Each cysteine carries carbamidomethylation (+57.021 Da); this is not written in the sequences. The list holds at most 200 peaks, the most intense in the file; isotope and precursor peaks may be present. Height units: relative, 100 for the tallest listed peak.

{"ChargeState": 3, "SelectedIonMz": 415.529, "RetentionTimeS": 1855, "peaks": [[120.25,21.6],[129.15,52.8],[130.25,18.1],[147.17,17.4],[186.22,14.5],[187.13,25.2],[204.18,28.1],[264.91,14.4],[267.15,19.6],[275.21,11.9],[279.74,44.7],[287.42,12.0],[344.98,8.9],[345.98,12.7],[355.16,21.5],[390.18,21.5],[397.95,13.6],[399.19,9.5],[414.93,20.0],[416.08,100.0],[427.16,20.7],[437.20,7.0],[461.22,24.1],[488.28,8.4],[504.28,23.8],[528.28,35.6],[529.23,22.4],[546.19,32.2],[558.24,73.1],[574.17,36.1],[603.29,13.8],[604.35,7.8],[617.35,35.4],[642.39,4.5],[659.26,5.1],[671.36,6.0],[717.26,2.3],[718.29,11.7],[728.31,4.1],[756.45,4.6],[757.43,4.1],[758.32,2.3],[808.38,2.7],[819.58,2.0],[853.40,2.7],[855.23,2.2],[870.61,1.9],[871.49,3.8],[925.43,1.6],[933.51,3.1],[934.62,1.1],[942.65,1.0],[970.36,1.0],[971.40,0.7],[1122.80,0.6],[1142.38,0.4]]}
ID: FCEHIPAGEGK - 0.99
Mods: only the fixed ones
Monoisotopic mass: 1243.5656 Da
Share of listed intensity explained: 42%
Cleavages seen: 7 of 10
Taxon: Danio rerio
Stretches of unproven order: F1-E3, G8-E9
What each peak is:
- y1-H2O, 129.15
- y1, 147.17
- y2-NH3, 187.13
- y2, 204.18
- y6++, 279.74
- y4, 390.18
- b3, 437.20
- y5, 461.22
- a4, 546.19
- y6, 558.24
- b4, 574.17
- a5, 659.26
- y7, 671.36
- y8, 808.38
- b7, 855.23

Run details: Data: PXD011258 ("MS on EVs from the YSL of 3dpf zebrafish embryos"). This sample is of Danio rerio origin. Sample conditions: material: extracellular vesicles. Proteins were subjected to digestion with trypsin. Spectra were recorded on LTQ Orbitrap using HCD fragmentation. Fragment m/z values are accurate only to about 0.5.